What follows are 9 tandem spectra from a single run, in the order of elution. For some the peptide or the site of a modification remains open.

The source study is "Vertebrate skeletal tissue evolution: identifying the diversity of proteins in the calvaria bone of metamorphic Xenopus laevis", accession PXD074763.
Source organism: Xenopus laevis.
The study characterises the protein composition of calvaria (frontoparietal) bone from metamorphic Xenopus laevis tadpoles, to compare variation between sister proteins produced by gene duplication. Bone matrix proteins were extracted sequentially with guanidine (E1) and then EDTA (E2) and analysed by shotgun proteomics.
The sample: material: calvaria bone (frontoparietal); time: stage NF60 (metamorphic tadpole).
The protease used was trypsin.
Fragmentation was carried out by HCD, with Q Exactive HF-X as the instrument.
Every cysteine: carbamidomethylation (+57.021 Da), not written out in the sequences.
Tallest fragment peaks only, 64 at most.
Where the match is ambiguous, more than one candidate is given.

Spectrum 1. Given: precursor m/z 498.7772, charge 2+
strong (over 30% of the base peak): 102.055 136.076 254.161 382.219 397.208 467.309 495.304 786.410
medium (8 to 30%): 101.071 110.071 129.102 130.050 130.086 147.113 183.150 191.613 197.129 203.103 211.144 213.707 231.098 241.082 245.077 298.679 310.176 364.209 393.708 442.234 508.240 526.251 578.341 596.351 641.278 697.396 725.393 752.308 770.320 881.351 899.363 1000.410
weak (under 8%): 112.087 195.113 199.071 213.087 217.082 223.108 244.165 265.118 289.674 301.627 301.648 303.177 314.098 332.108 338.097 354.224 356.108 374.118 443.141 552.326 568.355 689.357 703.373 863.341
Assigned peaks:
y2 +QR 303.177
y6 689.357
y7 +P 786.410
y7++ 393.708
y8++ +P 442.234
b2 +LP 211.144
a2 183.150
immonium Q 101.071
immonium E 102.055
immonium R-NH3 112.087
Suggested sequence: LPPAVSEQR
Assignment confidence: favoured
Likely interfering peptide: RPQITEEDESYK, 3+, precursor 498.91. Ions: y1 147.113, b2 254.161, y2 310.176, b3 382.219, y3 397.208, b4 495.304, y4 526.251, b5 596.351, y5 641.278, b6 725.393, y6 770.320, y7 899.363, y8 1000.410

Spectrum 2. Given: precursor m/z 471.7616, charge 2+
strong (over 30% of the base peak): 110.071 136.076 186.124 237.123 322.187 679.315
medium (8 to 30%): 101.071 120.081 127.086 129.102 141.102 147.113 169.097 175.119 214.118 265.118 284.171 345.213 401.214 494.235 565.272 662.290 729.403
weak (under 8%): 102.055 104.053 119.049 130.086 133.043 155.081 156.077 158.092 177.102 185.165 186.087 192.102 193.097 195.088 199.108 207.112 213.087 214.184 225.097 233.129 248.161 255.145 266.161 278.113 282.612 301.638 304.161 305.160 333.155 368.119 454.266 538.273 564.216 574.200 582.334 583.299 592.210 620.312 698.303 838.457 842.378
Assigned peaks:
y1 +K 147.113
y2 +H 284.171
y5 +NAI 582.334
y6 +F 729.403
b2 +NV 214.118
y1-H2O 129.102
y1-NH3 130.086
y2-H2O 266.161
a2 186.124
int AIH 322.187
int FNA 333.155
immonium H 110.071
immonium F 120.081
Suggested sequence: NVFNAIHK
Assignment confidence: uncertain
Likely interfering peptide: DDHSHYPDYHGPYACHPER, 5+, precursor 471.39. Ions: y1 175.119, y2 304.161, b3 368.119, y3 401.214, y4 538.273, b5 592.210, y5 698.303

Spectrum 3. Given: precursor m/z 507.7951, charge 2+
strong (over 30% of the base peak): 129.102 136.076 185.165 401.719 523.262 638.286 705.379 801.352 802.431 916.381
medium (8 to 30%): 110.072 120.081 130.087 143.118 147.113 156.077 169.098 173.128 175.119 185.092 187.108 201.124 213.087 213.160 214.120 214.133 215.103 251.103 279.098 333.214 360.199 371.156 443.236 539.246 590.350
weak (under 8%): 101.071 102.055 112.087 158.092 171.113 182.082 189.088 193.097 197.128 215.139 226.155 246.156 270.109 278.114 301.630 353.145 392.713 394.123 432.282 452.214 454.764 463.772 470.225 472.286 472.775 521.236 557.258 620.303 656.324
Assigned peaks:
y1 +K 147.113
y3 +SV 333.214
y4 +V 432.282
y6 +GT 590.350
y7 +D 705.379
y8 +P 802.431
y8++ 401.719
b2 +VL 213.160
y1-H2O 129.102
y1-NH3 130.087
y8-H2O++ 392.713
a2 185.165
int PDG 270.109
int PDGT 371.156
int PDGTV 470.225
int PDGTVS 557.258
Suggested sequence: VLPDGTVSVK
Assignment confidence: probable
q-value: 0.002

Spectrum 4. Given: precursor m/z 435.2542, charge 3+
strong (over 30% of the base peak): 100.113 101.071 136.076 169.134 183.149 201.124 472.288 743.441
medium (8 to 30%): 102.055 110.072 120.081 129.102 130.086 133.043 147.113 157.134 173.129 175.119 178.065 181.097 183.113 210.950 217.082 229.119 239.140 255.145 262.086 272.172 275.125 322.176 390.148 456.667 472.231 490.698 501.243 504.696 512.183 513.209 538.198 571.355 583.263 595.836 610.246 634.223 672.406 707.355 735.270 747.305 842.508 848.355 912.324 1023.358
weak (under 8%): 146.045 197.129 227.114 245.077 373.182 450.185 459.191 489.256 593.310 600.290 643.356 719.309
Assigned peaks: no assignments
Suggested sequence: not identified

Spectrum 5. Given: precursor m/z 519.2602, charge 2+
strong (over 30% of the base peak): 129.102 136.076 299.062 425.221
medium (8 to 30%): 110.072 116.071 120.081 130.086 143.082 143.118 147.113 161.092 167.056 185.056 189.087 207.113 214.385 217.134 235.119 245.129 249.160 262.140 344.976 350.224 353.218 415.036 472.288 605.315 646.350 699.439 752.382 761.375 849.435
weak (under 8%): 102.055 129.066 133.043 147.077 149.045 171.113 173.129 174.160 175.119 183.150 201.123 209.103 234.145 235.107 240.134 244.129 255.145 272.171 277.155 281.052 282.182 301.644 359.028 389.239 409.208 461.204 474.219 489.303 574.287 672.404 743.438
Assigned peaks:
y1 +K 147.113
y3 +LE 389.239
y5 +SE 605.315
y6 +F 752.382
y7 +P 849.435
y7++ 425.221
b2 +ST 189.087
y1-H2O 129.102
y1-NH3 130.086
a2 161.092
int PFSE 461.204
int PFSEL 574.287
immonium E 102.055
immonium F 120.081
Suggested sequence: STPFSELEK
Assignment confidence: probable
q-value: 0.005

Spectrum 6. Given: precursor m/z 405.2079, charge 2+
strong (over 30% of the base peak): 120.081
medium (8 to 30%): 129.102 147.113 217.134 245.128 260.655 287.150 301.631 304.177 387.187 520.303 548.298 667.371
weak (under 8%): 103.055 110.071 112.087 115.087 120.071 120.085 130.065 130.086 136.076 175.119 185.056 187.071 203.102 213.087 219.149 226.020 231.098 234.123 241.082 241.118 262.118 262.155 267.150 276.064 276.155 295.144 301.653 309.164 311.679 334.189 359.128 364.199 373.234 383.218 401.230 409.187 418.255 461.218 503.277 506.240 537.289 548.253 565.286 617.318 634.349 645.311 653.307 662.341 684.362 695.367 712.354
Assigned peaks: no assignments
Suggested sequence: no confident match

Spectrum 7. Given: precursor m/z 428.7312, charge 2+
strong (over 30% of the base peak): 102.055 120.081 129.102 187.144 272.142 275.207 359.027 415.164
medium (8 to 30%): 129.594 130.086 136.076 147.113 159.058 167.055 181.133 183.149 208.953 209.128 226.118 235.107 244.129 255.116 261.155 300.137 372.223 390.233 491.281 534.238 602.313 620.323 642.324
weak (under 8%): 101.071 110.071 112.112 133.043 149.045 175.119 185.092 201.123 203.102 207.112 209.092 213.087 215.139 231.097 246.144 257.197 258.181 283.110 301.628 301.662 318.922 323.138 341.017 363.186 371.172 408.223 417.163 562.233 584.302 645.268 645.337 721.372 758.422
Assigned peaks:
y1 +K 147.113
y2 +N 261.155
y3 +F 408.223
y5 +SF 642.324
b2 +TL 215.139
y1-H2O 129.102
y1-NH3 130.086
y2-NH3 244.129
a2 187.144
immonium F 120.081
Suggested sequence: TLSFFNK
Assignment confidence: uncertain

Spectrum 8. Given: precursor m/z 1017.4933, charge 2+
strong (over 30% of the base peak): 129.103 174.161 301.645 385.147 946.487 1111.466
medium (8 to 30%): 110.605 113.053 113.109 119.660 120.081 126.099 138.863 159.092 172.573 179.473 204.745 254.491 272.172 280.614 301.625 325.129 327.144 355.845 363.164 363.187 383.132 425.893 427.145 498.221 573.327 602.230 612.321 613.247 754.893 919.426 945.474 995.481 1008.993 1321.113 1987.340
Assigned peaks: no assignments
Suggested sequence: no confident match

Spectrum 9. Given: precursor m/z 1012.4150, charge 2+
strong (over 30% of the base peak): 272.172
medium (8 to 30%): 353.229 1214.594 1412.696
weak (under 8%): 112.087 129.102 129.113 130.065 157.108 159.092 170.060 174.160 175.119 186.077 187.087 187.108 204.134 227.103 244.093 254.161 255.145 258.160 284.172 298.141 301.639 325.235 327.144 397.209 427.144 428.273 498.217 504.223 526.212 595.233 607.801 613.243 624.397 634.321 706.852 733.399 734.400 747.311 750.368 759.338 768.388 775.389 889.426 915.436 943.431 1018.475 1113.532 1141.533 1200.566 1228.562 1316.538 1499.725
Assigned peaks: no assignments
Suggested sequence: unknown